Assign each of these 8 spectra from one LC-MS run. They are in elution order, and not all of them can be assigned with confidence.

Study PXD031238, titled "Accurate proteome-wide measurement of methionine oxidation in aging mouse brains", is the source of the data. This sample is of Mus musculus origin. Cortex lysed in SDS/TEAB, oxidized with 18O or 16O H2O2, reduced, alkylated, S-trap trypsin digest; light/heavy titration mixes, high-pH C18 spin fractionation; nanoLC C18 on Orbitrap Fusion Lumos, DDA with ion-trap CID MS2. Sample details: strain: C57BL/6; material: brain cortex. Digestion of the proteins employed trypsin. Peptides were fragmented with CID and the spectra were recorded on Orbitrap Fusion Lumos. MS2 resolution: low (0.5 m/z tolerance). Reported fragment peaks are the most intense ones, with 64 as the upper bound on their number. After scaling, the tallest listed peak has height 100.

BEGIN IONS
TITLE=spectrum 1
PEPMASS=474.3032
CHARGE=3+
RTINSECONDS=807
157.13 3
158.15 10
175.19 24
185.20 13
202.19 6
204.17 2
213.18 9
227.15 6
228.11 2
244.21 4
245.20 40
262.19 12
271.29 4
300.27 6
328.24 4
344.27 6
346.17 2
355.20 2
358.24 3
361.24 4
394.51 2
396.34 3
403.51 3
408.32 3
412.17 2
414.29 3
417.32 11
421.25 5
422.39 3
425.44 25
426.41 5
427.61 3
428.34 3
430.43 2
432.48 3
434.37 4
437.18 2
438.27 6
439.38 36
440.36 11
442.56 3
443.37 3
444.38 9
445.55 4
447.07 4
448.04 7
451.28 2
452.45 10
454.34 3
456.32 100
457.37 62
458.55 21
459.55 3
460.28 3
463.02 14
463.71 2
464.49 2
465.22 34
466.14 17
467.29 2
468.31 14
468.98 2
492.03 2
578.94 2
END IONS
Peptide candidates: no confident match
Measured neutral mass: 1419.888 Da

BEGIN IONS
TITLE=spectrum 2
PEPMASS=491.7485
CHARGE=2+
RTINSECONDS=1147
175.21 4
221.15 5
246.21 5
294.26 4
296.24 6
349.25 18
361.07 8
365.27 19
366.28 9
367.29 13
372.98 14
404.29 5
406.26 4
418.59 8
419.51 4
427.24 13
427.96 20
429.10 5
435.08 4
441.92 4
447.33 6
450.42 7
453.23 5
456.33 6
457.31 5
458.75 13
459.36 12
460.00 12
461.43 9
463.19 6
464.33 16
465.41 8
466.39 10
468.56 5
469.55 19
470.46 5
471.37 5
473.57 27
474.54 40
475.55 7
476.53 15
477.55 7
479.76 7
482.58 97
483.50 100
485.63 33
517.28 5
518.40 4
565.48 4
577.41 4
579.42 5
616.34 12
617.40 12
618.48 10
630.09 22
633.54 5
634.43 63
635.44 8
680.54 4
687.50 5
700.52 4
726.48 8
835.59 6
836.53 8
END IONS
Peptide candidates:
1. YGKGLCWR (confidence 75%)
Measured neutral mass: 981.482 Da
Annotation:
175.21	y1
221.15	b2
349.25	b3
406.26	b4
447.33	y3-NH3
464.33	y3
482.58	precursor-H2O++
577.41	y4
617.40	y5-NH3
634.43	y5
635.44	y5 isotope

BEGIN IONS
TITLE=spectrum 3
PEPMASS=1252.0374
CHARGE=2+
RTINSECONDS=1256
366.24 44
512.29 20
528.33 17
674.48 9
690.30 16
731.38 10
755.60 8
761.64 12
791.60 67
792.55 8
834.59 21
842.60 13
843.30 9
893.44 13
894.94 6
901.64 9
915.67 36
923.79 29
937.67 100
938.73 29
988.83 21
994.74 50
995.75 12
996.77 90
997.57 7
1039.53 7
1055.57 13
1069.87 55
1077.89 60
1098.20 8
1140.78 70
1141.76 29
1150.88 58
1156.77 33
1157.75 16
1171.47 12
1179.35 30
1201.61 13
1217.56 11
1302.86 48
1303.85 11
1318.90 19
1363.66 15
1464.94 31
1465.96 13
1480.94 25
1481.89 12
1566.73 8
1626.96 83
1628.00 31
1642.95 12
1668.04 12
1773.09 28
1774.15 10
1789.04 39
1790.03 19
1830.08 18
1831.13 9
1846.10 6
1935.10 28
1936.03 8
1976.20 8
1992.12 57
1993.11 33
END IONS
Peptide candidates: no peptide assigned
Measured neutral mass: 2502.060 Da

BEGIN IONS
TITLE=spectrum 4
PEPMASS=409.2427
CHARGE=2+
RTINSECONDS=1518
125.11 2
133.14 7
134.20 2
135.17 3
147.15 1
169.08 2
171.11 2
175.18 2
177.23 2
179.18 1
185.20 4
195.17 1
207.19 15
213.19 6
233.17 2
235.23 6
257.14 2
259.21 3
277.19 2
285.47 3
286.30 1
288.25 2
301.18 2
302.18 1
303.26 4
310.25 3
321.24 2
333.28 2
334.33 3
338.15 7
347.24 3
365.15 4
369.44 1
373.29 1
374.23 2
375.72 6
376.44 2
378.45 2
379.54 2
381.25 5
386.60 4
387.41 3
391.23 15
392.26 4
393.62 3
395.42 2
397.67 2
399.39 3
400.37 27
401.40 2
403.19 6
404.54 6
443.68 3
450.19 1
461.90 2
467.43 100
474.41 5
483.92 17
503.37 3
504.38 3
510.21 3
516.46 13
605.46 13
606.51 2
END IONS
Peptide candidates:
1. IVTTDLR (confidence 75%)
Measured neutral mass: 816.471 Da
Annotation:
185.20	a2
213.19	b2
288.25	y2
400.37	precursor-H2O++
403.19	y3
605.46	y5
606.51	y5 isotope

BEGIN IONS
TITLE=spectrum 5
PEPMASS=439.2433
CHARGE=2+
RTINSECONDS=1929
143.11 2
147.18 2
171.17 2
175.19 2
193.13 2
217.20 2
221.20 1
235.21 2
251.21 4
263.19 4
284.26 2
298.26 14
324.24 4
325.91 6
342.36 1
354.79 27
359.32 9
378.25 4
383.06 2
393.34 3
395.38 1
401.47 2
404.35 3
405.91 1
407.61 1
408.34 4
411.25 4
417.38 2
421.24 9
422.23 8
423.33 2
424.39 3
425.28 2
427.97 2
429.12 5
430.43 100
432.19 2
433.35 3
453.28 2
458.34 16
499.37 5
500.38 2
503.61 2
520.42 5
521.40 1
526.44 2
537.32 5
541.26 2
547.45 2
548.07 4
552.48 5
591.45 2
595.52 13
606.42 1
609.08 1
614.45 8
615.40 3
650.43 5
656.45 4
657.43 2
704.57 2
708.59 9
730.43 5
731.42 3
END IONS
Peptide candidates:
1. QVLENFK (confidence 40%)
Measured neutral mass: 876.472 Da
Annotation:
324.24	b3-NH3
408.34	y3
430.43	precursor-H2O++
453.28	b4-NH3
537.32	y4
650.43	y5

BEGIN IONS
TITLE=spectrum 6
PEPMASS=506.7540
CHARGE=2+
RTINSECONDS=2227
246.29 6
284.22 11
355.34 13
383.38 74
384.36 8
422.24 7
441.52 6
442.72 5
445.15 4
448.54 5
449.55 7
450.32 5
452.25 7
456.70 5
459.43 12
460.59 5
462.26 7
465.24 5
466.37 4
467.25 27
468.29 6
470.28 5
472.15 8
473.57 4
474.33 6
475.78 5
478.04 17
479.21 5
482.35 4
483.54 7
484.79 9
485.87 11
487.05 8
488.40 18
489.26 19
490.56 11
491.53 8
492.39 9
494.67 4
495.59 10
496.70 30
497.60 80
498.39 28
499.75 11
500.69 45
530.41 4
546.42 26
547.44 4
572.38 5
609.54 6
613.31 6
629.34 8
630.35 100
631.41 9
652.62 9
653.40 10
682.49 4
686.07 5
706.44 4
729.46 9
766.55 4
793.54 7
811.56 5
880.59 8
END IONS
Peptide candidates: no reliable match
Measured neutral mass: 1011.493 Da

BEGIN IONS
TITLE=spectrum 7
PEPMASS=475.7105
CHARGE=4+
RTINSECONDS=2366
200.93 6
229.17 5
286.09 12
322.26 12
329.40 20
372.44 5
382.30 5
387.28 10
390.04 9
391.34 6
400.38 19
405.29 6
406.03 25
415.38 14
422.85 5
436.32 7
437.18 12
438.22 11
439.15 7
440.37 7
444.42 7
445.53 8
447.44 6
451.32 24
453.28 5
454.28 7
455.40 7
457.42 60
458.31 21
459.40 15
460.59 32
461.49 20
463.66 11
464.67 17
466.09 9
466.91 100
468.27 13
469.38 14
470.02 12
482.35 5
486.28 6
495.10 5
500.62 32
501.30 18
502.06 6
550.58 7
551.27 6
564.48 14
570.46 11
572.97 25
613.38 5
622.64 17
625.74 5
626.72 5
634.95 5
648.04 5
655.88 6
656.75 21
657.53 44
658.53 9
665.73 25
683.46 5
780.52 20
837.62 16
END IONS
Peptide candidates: unassigned
Measured neutral mass: 1898.813 Da

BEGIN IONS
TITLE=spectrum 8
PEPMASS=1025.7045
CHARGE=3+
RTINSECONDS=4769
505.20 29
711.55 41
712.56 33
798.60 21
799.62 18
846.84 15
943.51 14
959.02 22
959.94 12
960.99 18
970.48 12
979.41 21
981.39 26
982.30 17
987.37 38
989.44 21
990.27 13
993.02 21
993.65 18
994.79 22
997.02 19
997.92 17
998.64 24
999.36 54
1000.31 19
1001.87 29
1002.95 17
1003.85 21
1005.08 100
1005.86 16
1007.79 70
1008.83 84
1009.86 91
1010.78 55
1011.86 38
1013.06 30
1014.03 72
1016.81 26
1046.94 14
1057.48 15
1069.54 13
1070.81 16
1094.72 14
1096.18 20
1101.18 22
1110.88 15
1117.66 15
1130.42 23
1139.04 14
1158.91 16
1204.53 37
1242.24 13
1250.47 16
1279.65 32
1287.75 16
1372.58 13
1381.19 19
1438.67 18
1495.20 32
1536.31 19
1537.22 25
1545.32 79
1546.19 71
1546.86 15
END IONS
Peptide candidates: unassigned
Measured neutral mass: 3074.092 Da